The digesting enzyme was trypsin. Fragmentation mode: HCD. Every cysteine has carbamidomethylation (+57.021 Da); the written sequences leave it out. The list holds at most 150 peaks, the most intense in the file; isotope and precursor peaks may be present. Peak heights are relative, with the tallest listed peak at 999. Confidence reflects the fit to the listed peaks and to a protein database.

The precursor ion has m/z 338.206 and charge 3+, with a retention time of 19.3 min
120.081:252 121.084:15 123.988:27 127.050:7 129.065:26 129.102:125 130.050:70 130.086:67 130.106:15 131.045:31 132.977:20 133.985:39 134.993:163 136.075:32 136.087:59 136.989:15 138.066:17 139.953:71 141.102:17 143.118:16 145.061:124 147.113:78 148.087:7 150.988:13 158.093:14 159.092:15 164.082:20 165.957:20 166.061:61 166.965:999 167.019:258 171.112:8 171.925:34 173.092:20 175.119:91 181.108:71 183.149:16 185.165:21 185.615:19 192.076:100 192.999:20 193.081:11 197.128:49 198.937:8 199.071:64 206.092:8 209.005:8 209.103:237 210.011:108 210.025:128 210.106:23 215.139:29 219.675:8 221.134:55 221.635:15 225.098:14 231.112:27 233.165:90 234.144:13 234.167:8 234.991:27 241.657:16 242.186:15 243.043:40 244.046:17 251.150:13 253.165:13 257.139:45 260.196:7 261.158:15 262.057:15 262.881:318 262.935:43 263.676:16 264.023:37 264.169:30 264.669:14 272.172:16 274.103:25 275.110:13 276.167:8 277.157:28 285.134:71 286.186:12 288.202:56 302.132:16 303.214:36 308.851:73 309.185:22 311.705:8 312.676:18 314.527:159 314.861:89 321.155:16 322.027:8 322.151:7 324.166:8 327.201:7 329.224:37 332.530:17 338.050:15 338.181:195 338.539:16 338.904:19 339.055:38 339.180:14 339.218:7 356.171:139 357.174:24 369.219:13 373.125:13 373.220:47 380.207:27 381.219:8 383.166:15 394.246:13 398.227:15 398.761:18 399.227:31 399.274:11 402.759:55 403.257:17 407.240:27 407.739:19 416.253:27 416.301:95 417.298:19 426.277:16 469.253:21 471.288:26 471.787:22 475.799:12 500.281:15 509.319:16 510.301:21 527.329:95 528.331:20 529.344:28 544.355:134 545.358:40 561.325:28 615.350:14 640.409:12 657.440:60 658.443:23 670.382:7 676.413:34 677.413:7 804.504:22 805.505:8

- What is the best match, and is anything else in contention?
  AHFLQLRK, 99%

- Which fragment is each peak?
  m/z 147.113: y1
m/z 303.214: y2
m/z 416.301: y3
m/z 544.355: y4
m/z 657.440: y5
m/z 329.224: y5++
m/z 804.504: y6
m/z 402.759: y6++
m/z 471.288: y7++
m/z 314.527: y7+++
m/z 209.103: b2
m/z 356.171: b3
m/z 469.253: b4
m/z 129.102: y1-H2O
m/z 130.086: y1-NH3
m/z 286.186: y2-NH3
m/z 399.274: y3-NH3
m/z 527.329: y4-NH3
m/z 264.169: y4-NH3++
m/z 640.409: y5-NH3
m/z 394.246: y6-NH3++
m/z 181.108: a2
m/z 332.530: prec-NH3+++
m/z 120.081: F immonium
m/z 121.084: F immonium M+1
m/z 130.106: y1-H2O M+1
m/z 210.106: b2 M+1
m/z 264.669: y4-NH3++ M+1
m/z 314.861: y7+++ M+1
m/z 357.174: b3 M+1
m/z 403.257: y6++ M+1
m/z 471.787: y7++ M+1
m/z 528.331: y4-NH3 M+1
m/z 545.358: y4 M+1
m/z 658.443: y5 M+1
m/z 805.505: y6 M+1